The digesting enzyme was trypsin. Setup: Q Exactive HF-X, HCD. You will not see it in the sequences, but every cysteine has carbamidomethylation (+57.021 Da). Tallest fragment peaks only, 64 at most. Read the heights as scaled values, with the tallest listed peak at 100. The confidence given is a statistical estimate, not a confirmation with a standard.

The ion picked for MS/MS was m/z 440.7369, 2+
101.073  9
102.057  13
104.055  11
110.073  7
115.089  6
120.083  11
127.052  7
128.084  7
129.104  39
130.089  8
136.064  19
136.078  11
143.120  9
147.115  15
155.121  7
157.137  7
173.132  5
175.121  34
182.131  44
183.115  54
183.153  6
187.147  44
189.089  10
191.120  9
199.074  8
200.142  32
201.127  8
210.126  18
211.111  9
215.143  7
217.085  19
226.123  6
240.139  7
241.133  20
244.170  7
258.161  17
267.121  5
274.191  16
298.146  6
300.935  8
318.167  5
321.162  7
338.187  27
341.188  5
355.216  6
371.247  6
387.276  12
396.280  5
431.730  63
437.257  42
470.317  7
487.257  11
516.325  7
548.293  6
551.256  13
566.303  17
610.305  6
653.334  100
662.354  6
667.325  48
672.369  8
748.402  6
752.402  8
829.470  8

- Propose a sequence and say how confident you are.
  QVSEVYR
Reliability: 99%
Other contenders: none in contention

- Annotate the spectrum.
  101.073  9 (a1)
102.057  13 (imm. E)
104.055  11 (unassigned)
110.073  7 (unassigned)
115.089  6 (unassigned)
120.083  11 (unassigned)
127.052  7 (unassigned)
128.084  7 (unassigned)
129.104  39 (unassigned)
130.089  8 (unassigned)
136.064  19 (unassigned)
136.078  11 (imm. Y)
143.120  9 (unassigned)
147.115  15 (unassigned)
155.121  7 (unassigned)
157.137  7 (unassigned)
173.132  5 (unassigned)
175.121  34 (y1)
182.131  44 (unassigned)
183.115  54 (unassigned)
183.153  6 (unassigned)
187.147  44 (unassigned)
189.089  10 (unassigned)
191.120  9 (unassigned)
199.074  8 (unassigned)
200.142  32 (a2)
201.127  8 (unassigned)
210.126  18 (b2-H2O)
211.111  9 (b2-NH3)
215.143  7 (unassigned)
217.085  19 (unassigned)
226.123  6 (unassigned)
240.139  7 (unassigned)
241.133  20 (unassigned)
244.170  7 (unassigned)
258.161  17 (unassigned)
267.121  5 (unassigned)
274.191  16 (unassigned)
298.146  6 (b3-NH3)
300.935  8 (unassigned)
318.167  5 (y5-H2O++)
321.162  7 (y2-NH3)
338.187  27 (y2)
341.188  5 (unassigned)
355.216  6 (unassigned)
371.247  6 (unassigned)
387.276  12 (unassigned)
396.280  5 (unassigned)
431.730  63 (precursor-H2O++)
437.257  42 (y3)
470.317  7 (unassigned)
487.257  11 (unassigned)
516.325  7 (unassigned)
548.293  6 (y4-H2O)
551.256  13 (unassigned)
566.303  17 (y4)
610.305  6 (unassigned)
653.334  100 (y5)
662.354  6 (unassigned)
667.325  48 (unassigned)
672.369  8 (unassigned)
748.402  6 (unassigned)
752.402  8 (y6)
829.470  8 (unassigned)

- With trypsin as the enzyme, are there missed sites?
  Count: 0.

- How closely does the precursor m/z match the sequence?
  Compared with the calculated m/z (440.7298), the error amounts to +16.1 ppm.

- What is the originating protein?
  Isoleucine--tRNA ligase (ileS, A0AAW8R899, Carnobacterium divergens), residues 638 to 644 (other genes whose proteins hold it: 1).